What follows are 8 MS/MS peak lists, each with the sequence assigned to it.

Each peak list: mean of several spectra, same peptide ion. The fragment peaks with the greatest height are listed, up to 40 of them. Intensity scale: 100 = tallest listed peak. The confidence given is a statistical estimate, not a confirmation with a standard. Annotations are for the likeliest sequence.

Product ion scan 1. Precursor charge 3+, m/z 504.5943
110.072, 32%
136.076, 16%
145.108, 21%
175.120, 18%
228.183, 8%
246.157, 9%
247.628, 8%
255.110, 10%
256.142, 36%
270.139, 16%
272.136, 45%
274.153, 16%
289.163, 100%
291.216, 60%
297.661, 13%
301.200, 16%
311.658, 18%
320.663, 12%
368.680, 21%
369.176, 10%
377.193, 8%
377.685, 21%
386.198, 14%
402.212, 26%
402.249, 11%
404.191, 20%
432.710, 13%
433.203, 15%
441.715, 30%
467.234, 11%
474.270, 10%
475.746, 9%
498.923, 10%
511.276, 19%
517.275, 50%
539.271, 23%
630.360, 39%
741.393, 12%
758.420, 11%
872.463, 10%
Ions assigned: 175.120 y_1+ +R, 289.163 y_2+ +N, 404.191 y_3+ +D, 517.275 y_4+ +I, 630.360 y_5+ +L, 758.420 y_6+ +Q, 872.463 y_7+ +N, 274.153 b_1+ +[+144.1021]-E, 402.212 b_2+ +Q, 539.271 b_3+ +H, 270.139 b_3++, 320.663 b_4++ +T, 377.685 b_5++ +N, 441.715 b_6++ +Q, 272.136 y_2-NH3+, 741.393 y_6-NH3+, 311.658 b_4-H2O++, 368.680 b_5-H2O++, 369.176 b_5-NH3++, 432.710 b_6-H2O++, 433.203 b_6-NH3++, 246.157 a_1+, 511.276 a_3+, 498.923 precursor-NH3+++, 110.072 H immonium, 145.108 intact tag
Sequence: [+144.1021]-EQHTNQLIDNR (0.99)
Mods: an iTRAQ 4-plex tag on the N-terminus; Chemical formula: C59[13C]3H102N21[15N]O22; Calculated monoisotopic mass: 1510.7610 Da; Bonds covered: 10 of 10

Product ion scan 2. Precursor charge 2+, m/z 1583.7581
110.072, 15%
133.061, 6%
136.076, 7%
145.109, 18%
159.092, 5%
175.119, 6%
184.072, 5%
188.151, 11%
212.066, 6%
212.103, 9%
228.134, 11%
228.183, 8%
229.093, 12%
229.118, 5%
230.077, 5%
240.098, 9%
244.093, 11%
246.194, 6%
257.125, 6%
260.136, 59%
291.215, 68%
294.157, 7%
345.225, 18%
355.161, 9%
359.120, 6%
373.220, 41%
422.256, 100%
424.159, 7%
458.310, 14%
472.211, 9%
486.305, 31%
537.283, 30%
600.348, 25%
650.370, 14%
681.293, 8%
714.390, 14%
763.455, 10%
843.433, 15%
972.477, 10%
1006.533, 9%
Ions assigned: 291.215 y_1+ +K[+144.1021], 422.256 y_2+ +M, 537.283 y_3+ +D, 650.370 y_4+ +I, 763.455 y_5+ +L, 1006.533 y_7+ +NE, 260.136 b_1+ +[+144.1021]-D, 373.220 b_2+ +I, 486.305 b_3+ +L, 600.348 b_4+ +N, 714.390 b_5+ +N, 843.433 b_6+ +E, 972.477 b_7+ +E, 345.225 a_2+, 458.310 a_3+, 228.134 int LN, 229.093 int NN, 229.118 int DI, 230.077 int DN, 244.093 int NE, 359.120 int DNE, 472.211 int IDNE, 145.109 intact tag
Sequence: [+144.1021]-DILNNEEQDNNNIFDIDNELIDMK[+144.1021] (0.99)
Mods: an iTRAQ 4-plex tag on the N-terminus and an iTRAQ 4-plex tag on K24; Chemical formula: C128[13C]6H212N34[15N]2O50S; Calculated monoisotopic mass: 3165.5016 Da; Bonds covered: 13 of 23

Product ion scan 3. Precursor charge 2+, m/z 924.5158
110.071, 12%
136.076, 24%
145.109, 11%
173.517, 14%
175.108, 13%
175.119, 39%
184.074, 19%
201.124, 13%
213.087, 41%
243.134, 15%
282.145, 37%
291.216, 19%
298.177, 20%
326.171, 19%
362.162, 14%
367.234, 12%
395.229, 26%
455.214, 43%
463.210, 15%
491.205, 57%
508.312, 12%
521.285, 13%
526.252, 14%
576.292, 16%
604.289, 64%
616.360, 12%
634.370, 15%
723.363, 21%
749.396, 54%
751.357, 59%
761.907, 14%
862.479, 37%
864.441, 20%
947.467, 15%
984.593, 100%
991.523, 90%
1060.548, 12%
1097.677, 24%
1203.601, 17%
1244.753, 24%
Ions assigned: 175.119 y_1+ +R, 984.593 y_8+, 1097.677 y_9+ +I, 1244.753 y_10+ +F, 362.162 b_2+ +[+144.1021]-GC[+57.0215], 491.205 b_3+ +E, 604.289 b_4+ +L, 751.357 b_5+ +F, 864.441 b_6+ +I, 463.210 a_3+, 576.292 a_4+, 723.363 a_5+, 145.109 intact tag
Sequence: [+144.1021]-GC[+57.0215]ELFIPMIEILIR (0.90)
Mods: an iTRAQ 4-plex tag on the N-terminus and carbamidomethylation on C2; Chemical formula: C82[13C]3H142N19[15N]O21S2; Calculated monoisotopic mass: 1847.0171 Da; Bonds covered: 6 of 13

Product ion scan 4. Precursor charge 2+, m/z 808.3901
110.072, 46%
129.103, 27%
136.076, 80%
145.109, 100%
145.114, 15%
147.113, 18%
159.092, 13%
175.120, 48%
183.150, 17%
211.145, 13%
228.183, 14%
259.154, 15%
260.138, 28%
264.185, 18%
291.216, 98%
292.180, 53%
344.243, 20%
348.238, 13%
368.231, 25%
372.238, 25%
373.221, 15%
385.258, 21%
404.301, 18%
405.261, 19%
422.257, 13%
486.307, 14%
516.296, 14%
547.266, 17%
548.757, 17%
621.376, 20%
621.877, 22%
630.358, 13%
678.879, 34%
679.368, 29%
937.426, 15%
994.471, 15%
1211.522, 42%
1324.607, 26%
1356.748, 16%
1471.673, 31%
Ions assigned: 175.120 y_1+ +R, 385.258 y_3+ +PL, 516.296 y_4+ +M, 679.368 y_5+ +Y, 994.471 y_8+ +GEE, 1211.522 y_10+ +GC[+57.0215], 1324.607 y_11+ +I, 292.180 b_1+ +[+144.1021]-F, 405.261 b_2+ +I, 937.426 b_7+, 368.231 y_3-NH3+, 264.185 a_1+, 136.076 Y immonium, 145.109 intact tag
Sequence: [+144.1021]-FIGC[+57.0215]GEEYMPLR (0.99)
Mods: an iTRAQ 4-plex tag on the N-terminus and carbamidomethylation on C4; Chemical formula: C69[13C]3H110N17[15N]O20S2; Calculated monoisotopic mass: 1614.7656 Da; Bonds covered: 7 of 11

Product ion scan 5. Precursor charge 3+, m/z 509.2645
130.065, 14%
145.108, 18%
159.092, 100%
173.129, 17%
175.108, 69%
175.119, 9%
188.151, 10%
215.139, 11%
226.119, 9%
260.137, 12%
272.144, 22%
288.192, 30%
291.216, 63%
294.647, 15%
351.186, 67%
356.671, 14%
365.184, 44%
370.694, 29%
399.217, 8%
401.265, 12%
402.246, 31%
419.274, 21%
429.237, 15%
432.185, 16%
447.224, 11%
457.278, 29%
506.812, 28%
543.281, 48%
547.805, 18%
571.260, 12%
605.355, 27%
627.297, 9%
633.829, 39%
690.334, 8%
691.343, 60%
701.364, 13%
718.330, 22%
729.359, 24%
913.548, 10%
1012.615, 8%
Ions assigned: 291.216 y_1+ +K[+144.1021], 419.274 y_2+ +Q, 605.355 y_3+ +W, 547.805 y_6++ +RFW, 633.829 y_8++ +GD, 260.137 b_1+ +[+144.1021]-D, 432.185 b_3+ +GD, 294.647 b_4++ +R, 401.265 y_2-H2O+, 402.246 y_2-NH3+, 571.260 b_4-NH3+, 718.330 b_5-NH3+, 159.092 W immonium, 145.108 intact tag
Sequence: [+144.1021]-DGDRFWWQK[+144.1021] (0.99)
Mods: an iTRAQ 4-plex tag on the N-terminus and an iTRAQ 4-plex tag on K9; Chemical formula: C66[13C]6H100N18[15N]2O17; Calculated monoisotopic mass: 1524.7717 Da; Bonds covered: 6 of 8

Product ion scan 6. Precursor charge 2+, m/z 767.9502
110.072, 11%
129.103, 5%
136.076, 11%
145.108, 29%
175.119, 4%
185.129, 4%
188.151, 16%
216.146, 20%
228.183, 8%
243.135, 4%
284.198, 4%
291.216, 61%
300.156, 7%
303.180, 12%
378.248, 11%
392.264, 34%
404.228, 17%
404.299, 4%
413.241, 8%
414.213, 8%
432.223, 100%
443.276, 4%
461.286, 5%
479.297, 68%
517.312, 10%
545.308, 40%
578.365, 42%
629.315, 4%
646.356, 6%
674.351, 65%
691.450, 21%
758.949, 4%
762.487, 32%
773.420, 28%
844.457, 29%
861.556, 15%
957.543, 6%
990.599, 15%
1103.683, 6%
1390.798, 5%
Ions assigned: 291.216 y_1+ +K[+144.1021], 392.264 y_2+ +T, 479.297 y_3+ +S, 578.365 y_4+ +V, 691.450 y_5+ +I, 762.487 y_6+ +A, 861.556 y_7+ +V, 990.599 y_8+ +E, 1103.683 y_9+ +I, 216.146 b_1+ +[+144.1021]-A, 303.180 b_2+ +S, 432.223 b_3+ +E, 545.308 b_4+ +I, 674.351 b_5+ +E, 773.420 b_6+ +V, 844.457 b_7+ +A, 957.543 b_8+ +I, 461.286 y_3-H2O+, 414.213 b_3-H2O+, 188.151 a_1+, 404.228 a_3+, 517.312 a_4+, 646.356 a_5+, 758.949 precursor-H2O++, 185.129 int AI, 243.135 int EI, 284.198 int VAI, 300.156 int EVA, 413.241 int IEVA, 145.108 intact tag
Sequence: [+144.1021]-ASEIEVAIVSTK[+144.1021] (0.99)
Mods: an iTRAQ 4-plex tag on the N-terminus and an iTRAQ 4-plex tag on K12; Chemical formula: C62[13C]6H119N15[15N]2O22; Calculated monoisotopic mass: 1533.8858 Da; Bonds covered: 11 of 11

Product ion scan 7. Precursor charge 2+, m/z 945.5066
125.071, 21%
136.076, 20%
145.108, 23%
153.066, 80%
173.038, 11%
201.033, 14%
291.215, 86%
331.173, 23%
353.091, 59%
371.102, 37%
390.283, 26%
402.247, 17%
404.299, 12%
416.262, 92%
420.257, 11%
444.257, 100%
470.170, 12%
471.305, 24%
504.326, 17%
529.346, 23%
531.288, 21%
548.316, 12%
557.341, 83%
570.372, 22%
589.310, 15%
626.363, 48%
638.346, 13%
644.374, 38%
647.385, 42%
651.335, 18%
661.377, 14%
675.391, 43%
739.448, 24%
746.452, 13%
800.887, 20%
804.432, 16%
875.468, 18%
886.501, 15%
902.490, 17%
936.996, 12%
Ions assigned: 291.215 y_1+ +K[+144.1021], 390.283 y_2+ +V, 504.326 y_3+ +N, 675.391 y_5+ +GN, 804.432 y_6+ +E, 875.468 y_7+ +A, 331.173 b_2+ +[+144.1021]-EG, 444.257 b_3+ +L, 557.341 b_4+ +I, 644.374 b_5+ +S, 886.501 b_7+ +IE, 626.363 b_5-H2O+, 739.448 b_6-H2O+, 416.262 a_3+, 529.346 a_4+, 936.996 precursor-NH3++, 145.108 intact tag
Sequence: [+144.1021]-EGLISIEEAEGNNVK[+144.1021] (0.99)
Mods: an iTRAQ 4-plex tag on the N-terminus and an iTRAQ 4-plex tag on K15; Chemical formula: C75[13C]6H136N20[15N]2O29; Calculated monoisotopic mass: 1888.9986 Da; Bonds covered: 11 of 14

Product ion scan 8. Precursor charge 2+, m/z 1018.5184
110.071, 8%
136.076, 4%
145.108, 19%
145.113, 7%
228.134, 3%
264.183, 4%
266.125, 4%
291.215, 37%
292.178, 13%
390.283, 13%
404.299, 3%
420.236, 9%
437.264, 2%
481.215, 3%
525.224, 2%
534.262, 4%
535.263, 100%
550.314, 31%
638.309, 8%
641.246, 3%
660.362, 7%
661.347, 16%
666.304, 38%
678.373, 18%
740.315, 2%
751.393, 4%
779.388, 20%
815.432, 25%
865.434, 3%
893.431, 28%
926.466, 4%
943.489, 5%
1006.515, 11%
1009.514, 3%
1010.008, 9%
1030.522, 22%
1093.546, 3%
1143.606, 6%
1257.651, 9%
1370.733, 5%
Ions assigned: 291.215 y_1+ +K[+144.1021], 390.283 y_2+ +V, 550.314 y_3+ +C[+57.0215], 678.373 y_4+ +Q, 815.432 y_5+ +H, 943.489 y_6+ +Q, 1030.522 y_7+ +S, 1143.606 y_8+ +I, 1257.651 y_9+ +N, 1370.733 y_10+ +L, 751.393 y_11++ +M, 292.178 b_1+ +[+144.1021]-F, 420.236 b_2+ +Q, 535.263 b_3+ +D, 666.304 b_4+ +M, 779.388 b_5+ +L, 893.431 b_6+ +N, 1006.515 b_7+ +I, 1093.546 b_8+ +S, 660.362 y_4-H2O+, 661.347 y_4-NH3+, 926.466 y_6-NH3+, 264.183 a_1+, 638.309 a_4+, 865.434 a_6+, 1009.514 precursor-H2O++, 1010.008 precursor-NH3++, 228.134 int LN, 266.125 int QH, 481.215 int SQHQ, 525.224 int HQC[+57.0215]V, 110.071 H immonium, 145.108 intact tag
Sequence: [+144.1021]-FQDMLNISQHQC[+57.0215]VK[+144.1021] (0.99)
Mods: an iTRAQ 4-plex tag on the N-terminus, carbamidomethylation on C12 and an iTRAQ 4-plex tag on K14; Chemical formula: C82[13C]6H142N24[15N]2O25S2; Calculated monoisotopic mass: 2035.0223 Da; Bonds covered: 13 of 13

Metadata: The analysed material came from Plasmodium falciparum. Dissociation method: HCD.